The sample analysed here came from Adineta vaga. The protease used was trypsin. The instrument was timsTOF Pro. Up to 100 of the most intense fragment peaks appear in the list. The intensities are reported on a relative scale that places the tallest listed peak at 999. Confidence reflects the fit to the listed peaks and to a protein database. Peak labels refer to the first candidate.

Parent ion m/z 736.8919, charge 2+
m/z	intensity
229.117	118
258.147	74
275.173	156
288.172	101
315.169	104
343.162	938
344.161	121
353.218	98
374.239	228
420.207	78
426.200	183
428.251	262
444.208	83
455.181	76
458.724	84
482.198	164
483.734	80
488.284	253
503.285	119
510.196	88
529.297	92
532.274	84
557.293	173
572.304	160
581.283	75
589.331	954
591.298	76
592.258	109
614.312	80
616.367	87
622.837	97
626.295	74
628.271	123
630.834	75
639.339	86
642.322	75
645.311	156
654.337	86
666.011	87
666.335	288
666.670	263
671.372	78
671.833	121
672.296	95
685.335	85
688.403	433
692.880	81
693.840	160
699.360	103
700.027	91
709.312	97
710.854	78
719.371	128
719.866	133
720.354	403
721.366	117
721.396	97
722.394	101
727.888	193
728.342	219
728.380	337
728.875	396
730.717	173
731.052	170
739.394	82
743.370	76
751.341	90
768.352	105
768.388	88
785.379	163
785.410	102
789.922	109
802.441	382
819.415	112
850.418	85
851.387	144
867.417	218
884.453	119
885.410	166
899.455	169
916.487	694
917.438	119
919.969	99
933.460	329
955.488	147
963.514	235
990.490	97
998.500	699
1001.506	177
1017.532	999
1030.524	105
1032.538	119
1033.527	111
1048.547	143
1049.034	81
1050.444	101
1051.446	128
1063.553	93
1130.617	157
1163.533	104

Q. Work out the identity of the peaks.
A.
- 275.173: y2 +QK
- 374.239: y3 +V
- 488.284: y4 +N
- 589.331: y5 +T
- 688.403: y6 +V
- 802.441: y7 +N
- 916.487: y8 +N
- 1017.532: y9 +T
- 1130.617: y10 +L
- 622.837: y11(2+) +N
- 229.117: b2 +LD
- 343.162: b3 +N
- 557.293: b5 +LT
- 785.379: b7 +NN
- 884.453: b8 +V
- 258.147: y2-17
- 572.304: y5-17
- 671.372: y6-17
- 785.410: y7-17
- 899.455: y8-17
- 614.312: y11-17(2+)
- 671.833: y12-17(2+)
- 768.352: b7-17
- 867.417: b8-17
- 315.169: a3
- 529.297: a5
- 727.888: precursor-18(2+)
- 728.380: precursor-17(2+)
- 444.208: internal DNLT

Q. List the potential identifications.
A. LDNLTNNVTNVQK
Posterior probability: 99%
Alternatives: n/a